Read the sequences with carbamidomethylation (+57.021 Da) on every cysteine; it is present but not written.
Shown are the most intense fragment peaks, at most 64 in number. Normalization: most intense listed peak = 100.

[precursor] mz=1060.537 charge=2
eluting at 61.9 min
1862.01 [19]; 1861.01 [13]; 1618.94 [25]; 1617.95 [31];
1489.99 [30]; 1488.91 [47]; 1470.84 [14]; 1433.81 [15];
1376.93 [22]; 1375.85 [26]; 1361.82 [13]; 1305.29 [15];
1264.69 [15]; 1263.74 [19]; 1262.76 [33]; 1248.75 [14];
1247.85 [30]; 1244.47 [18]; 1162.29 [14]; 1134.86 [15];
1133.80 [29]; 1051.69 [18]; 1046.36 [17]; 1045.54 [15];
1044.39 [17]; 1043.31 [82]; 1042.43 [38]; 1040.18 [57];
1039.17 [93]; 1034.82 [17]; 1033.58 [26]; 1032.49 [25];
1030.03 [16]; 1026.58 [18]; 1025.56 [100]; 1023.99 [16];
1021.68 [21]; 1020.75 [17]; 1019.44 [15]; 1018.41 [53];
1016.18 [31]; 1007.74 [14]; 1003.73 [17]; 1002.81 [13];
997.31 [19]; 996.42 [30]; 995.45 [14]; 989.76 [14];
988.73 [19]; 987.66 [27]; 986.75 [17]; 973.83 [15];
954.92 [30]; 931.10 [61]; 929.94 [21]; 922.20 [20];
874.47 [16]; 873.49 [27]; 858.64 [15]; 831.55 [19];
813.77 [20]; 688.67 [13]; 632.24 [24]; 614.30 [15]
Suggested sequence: EMNLNRDFIELIENEIK
P(correct): 99%
Close rivals: none found
PTMs: none; Theoretical neutral mass: 2119.0620 Da; Cleavages seen: 9 of 16; Source protein: Sporulation inhibitor sda (sda, Q7WY62); Position in protein: 24-40; Protein's organism: Bacillus subtilis; Residues whose order the peaks leave open: M2-D7, N14-E15, I16-K17
Identified fragments:
- 1488.91: b12
- 1262.76: b10
- 1617.95: b13
- 996.42: y16^2+
- 1247.85: y10
- 1489.99: b12 M+1
- 1133.80: b9
- 987.66: y8
- 873.49: b7
- 1375.85: b11
- 1618.94: b13 M+1
- 1376.93: b11 M+1
- 1263.74: b10 M+1
- 988.73: y8 M+1
- 1051.69: precursor-H2O^2+
- 1020.75: b8
- 874.47: b7 M+1
- 858.64: y7
- 1134.86: b9 M+1
- 1248.75: y10 M+1
- 1470.84: b12-H2O
- 1861.01: b15
- 688.67: b11^2+

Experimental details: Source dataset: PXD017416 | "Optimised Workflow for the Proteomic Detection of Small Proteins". Material from Bacillus subtilis subsp. subtilis str. 168 was analysed. Sample details: strain: 168 trp+; material: cells (intracellular proteins); extract: Lys-C digest; method: LTQ Orbitrap Elite, CID. How were the ions fragmented? By CID. MS2 resolution: low (0.5 m/z tolerance).